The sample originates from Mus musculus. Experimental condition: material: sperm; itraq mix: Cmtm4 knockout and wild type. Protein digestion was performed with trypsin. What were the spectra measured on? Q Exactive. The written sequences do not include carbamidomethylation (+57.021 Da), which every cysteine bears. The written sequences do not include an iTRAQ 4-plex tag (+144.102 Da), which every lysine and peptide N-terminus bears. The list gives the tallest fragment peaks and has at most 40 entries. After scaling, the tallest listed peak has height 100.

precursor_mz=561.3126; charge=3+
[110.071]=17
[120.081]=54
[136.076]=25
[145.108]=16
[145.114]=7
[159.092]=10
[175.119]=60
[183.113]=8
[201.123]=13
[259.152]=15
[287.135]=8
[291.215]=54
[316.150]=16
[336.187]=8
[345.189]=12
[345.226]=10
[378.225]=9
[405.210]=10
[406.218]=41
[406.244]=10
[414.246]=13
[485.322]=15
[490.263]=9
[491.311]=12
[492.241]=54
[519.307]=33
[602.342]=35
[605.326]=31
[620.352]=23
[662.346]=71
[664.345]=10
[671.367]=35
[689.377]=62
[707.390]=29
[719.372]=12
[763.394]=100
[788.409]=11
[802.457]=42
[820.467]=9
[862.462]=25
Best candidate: NFLTSLVTGLSTER
How sure: firm, 99%
PTMs: only the fixed ones; Theoretical neutral mass: 1680.9168 Da; Explained intensity: 73%; Cleavages seen: 12 of 13; Species: Mus musculus; Order not shown by the fragments: T12-E13
Annotation: 120.081 [imm F] | 145.108 [whole tag] | 175.119 [y1] | 183.113 [int. SL-H2O] | 201.123 [int. SL] | 259.152 [b1] | 287.135 [y2-NH3] | 378.225 [a2] | 405.210 [y3] | 406.218 [b2] | 491.311 [a3] | 492.241 [y4] | 519.307 [b3] | 602.342 [b4-H2O] | 605.326 [y5] | 620.352 [b4] | 662.346 [y6] | 689.377 [b5-H2O] | 707.390 [b5] | 763.394 [y7] | 802.457 [b6-H2O] | 820.467 [b6] | 862.462 [y8]